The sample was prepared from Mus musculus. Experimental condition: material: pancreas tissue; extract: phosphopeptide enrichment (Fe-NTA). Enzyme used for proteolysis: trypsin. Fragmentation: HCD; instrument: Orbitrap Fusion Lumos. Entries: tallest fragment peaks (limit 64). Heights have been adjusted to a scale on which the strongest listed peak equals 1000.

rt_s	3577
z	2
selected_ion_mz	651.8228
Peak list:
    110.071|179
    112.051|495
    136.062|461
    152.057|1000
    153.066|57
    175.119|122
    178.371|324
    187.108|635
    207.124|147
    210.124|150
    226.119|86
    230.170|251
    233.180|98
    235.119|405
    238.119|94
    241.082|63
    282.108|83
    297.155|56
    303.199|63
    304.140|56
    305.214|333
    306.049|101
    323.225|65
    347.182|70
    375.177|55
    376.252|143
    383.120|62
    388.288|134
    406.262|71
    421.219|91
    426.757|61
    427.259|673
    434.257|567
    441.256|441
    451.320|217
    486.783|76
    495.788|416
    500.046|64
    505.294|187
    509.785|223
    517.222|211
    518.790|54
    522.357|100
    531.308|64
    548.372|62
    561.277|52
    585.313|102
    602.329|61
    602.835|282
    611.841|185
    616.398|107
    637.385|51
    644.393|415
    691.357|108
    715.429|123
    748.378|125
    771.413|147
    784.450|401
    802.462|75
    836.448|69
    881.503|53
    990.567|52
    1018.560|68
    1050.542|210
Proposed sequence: (+304.21)-EPLAS(+79.97)PHPA [confident, 99%]
Elemental formula: C49[13C]7H89N12[15N]2O19P
Monoisotopic mass: 1301.6342 Da
Mass error: -2.4 ppm
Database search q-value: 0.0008
Source protein: Apoptotic chromatin condensation inducer in the nucleus (Acin1, Q9JIX8)
Location: 464-472
Measured neutral mass: 1301.631 Da
Peptide ends: one end was not made by the enzyme
Annotation: imm H 110.071, y2 187.108, whole tag 305.214, a1 406.262, y4 421.219, b1 434.257, b7-98(2+) 509.785, b2 531.308, y6-98 561.277, precursor-98(2+) 602.835, a3 616.398, b3 644.393, b4 715.429, y8-98 771.413, b5-98 784.450, b6-98 881.503, b7-98 1018.560